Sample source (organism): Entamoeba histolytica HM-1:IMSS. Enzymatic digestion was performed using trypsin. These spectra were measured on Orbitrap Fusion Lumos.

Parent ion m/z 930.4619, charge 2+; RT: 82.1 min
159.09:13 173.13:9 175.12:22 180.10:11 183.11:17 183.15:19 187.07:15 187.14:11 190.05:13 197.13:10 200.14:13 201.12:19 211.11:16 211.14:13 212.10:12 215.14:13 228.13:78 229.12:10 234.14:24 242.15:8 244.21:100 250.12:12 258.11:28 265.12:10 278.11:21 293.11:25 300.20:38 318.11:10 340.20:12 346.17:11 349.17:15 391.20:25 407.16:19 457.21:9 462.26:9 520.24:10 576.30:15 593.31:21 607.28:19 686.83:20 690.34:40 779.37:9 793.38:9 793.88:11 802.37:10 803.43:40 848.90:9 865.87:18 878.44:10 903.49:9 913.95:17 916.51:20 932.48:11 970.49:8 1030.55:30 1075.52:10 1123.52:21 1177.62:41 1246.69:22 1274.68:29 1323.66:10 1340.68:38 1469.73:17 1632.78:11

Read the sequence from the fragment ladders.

The precursor sits at m/z 930.4619 with charge 2+, so the neutral mass is 1858.909 Da.

y series from the C-terminal end, starting value H2O + H+ (19.018):
y2 234.14: +215.12 = a gap (could be K + S, in either order)
y3 349.17: +115.03 = D
y4 462.26: +113.09 = L/I
y5 576.30: +114.04 = N
y6 690.34: +114.04 = N
y7 803.43: +113.09 = L/I
y8 916.51: +113.08 = L/I
y9 1030.55: +114.04 = N
y10 1177.62: +147.07 = F
y11 1340.68: +163.06 = Y
y12 1469.73: +129.05 = E
y13 1632.78: +163.05 = Y
Final y -> MH+: 227.14 = a gap (could be A + R, or L/I + N, or Q + V, in either order)

b ions read from the N-terminal end; the starting point is a proton (1.007):
b2 228.13: +227.12 = a gap (could be A + R, or L/I + N, or Q + V, in either order)
b3 391.20: +163.07 = Y
b4 520.24: +129.04 = E

Together the steps give {227.12}YEYFNLLNNLD{215.12}, with each open stretch written as its mass. L = Leu or Ile.

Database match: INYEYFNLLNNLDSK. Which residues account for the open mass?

Gap 227.12 -> IN (227.127)
Gap 215.12 -> SK (215.127)
Peptide mass: 1858.910 Da (calculated).

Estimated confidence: 0.99
Explained peaks:
200.14,a2
211.11,b2-17
228.13,b2
234.14,y2
349.17,y3
391.20,b3
407.16,internal-NYE
457.21,internal-NNLD
462.26,y4
520.24,b4
576.30,y5
690.34,y6
803.43,y7
916.51,y8
1030.55,y9
1177.62,y10
1323.66,y11-17
1340.68,y11
1469.73,y12
1632.78,y13